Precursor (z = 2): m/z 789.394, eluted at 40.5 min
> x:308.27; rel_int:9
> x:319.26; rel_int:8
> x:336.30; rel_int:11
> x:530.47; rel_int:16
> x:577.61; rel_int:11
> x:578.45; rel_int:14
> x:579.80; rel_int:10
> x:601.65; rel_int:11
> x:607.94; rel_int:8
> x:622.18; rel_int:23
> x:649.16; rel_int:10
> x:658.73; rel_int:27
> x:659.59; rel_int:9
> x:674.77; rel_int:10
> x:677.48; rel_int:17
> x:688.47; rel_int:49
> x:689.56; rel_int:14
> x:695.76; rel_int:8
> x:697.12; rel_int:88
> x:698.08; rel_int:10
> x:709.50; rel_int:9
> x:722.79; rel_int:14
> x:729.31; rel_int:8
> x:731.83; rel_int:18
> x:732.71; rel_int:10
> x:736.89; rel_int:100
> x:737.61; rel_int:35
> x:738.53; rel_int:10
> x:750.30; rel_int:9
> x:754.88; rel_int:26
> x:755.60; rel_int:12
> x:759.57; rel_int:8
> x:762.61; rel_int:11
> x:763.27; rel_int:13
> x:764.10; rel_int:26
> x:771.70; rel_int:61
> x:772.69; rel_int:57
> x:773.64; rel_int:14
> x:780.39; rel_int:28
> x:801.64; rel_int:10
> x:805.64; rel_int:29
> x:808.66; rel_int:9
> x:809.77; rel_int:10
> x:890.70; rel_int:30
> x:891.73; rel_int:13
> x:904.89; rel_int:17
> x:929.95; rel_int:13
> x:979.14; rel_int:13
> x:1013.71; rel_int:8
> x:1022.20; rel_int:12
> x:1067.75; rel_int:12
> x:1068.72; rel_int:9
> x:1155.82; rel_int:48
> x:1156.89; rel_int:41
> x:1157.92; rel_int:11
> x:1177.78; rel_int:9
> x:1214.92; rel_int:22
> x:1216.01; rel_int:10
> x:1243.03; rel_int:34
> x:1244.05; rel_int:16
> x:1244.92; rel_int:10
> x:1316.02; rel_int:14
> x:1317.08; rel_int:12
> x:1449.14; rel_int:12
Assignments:
530.47,y4
601.65,y5 +A
688.47,y6 +S
801.64,y7 +I
1155.82,y10 +PEQ
578.45,y10 2+
1243.03,y11 +S
622.18,y11 2+
336.30,b2 +(+57.02)-DY
649.16,b5 +SPE
890.70,b7 +QI
1177.78,b10 +SAE
759.57,b6-H2O
308.27,a2
780.39,precursor-H2O 2+
689.56,y6 M+1
891.73,b7 M+1
1156.89,y10 M+1
1244.05,y11 M+1
Best candidate: (+57.02)-DYSPEQISAEILR [low, 45%]; alternatively D(+57.02)YSPEQISAEILR [very low, 15%]; alternatively anything else [low, 40%]
Same sequence; the site is what is uncertain.

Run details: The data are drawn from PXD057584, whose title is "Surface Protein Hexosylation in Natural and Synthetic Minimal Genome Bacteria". Organisms in this study: Mycoplasmoides genitalium G37 and Mycoplasma mycoides subsp. capri str. GM12. Sample details: strain: JCVI-Syn3A; material: membrane-enriched cell fraction; genotype: synthetic minimal genome; medium: SP4 medium with 3 mg/mL maltose; time: stationary phase; extract: trypsin/Lys-C digest, C18 cleanup. The digestion used trypsin. Instrument for these spectra: LTQ Orbitrap Velos Pro. Fragments were measured at unit resolution, so match them within 0.5 m/z.